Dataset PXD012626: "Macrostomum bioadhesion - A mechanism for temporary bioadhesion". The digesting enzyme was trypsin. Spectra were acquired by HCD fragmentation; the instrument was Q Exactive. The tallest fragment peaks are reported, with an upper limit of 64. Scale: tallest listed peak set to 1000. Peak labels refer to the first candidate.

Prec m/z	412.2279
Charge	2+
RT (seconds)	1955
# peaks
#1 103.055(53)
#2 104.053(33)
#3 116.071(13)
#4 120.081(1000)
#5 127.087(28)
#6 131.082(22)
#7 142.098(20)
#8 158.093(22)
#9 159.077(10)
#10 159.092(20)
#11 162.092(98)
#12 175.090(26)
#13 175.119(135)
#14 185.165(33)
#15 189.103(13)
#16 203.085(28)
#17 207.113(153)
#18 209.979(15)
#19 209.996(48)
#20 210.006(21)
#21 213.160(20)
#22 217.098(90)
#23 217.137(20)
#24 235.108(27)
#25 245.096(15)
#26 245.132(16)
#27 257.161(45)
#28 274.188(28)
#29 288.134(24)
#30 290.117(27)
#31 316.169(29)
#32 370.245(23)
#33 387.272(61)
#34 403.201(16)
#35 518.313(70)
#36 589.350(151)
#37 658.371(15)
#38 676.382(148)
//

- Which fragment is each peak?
  * 175.12 = y1
* 274.19 = y2
* 387.27 = y3
* 518.31 = y4
* 589.35 = y5
* 676.38 = y6
* 235.11 = b2
* 158.09 = y1-NH3
* 257.16 = y2-NH3
* 370.25 = y3-NH3
* 658.37 = y6-H2O
* 217.10 = b2-H2O
* 288.13 = b3-H2O
* 207.11 = a2
* 131.08 = int SA-CO
* 159.08 = int SA
* 175.09 = int AM-CO
* 185.17 = int LV-CO
* 203.09 = int AM
* 213.16 = int LV
* 217.14 = int ML-CO
* 245.13 = int ML
* 290.12 = int SAM
* 316.17 = int AML
* 403.20 = int SAML
* 104.05 = imm. M
* 120.08 = imm. F

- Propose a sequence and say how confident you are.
  FSAMLVR
Estimated confidence: 0.99
Competing matches: none close

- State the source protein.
  Ig-like domain-containing protein (A0A1I8I158), residues 512 to 518 (not unique: other genes encoding it, 3).

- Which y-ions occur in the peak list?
  y1, y2, y3, y4, y5 and y6.